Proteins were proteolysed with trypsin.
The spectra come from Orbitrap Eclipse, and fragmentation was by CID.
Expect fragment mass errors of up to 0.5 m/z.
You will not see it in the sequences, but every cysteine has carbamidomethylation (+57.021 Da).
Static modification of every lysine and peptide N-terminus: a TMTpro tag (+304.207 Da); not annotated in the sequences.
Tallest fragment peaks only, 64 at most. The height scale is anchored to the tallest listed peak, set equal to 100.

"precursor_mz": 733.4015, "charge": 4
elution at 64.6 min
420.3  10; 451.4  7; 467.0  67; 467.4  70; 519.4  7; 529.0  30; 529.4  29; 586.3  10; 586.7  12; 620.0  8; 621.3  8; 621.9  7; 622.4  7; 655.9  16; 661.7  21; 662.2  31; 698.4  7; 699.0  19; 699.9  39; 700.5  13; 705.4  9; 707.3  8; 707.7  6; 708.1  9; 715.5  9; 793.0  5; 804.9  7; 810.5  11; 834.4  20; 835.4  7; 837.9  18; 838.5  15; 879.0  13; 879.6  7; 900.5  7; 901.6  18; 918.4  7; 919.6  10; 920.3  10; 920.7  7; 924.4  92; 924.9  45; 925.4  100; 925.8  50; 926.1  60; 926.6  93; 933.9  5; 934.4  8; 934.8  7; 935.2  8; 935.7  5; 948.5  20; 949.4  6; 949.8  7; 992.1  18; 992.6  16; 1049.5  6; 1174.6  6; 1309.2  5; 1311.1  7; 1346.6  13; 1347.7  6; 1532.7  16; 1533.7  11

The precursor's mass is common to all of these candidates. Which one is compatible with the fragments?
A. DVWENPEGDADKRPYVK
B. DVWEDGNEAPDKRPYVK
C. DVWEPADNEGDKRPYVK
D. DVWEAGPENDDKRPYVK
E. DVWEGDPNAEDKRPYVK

A, namely DVWENPEGDADKRPYVK. Number of matched b and y ions: 22 for A, 15 for B, 13 for C, 13 for D and 13 for E.

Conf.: 99%
Peak assignments: y13+++ or y6++ 699.9; y12+++ 662.2; y8+++ 529.0; b5 948.5; b4 834.4; y12++ 992.1; y16+++ 837.9; b11 1532.7; b9 1346.6; y10++ 879.0; y10+++ 586.7; b11 13C 1533.7; y4 810.5; b1 420.3; b3 705.4; b13+++ 708.1; b4 13C 835.4; y1 451.4; b2 519.4; y15+++ 804.9; b9 13C 1347.7; b7 1174.6; b5 13C 949.4; y8++ 793.0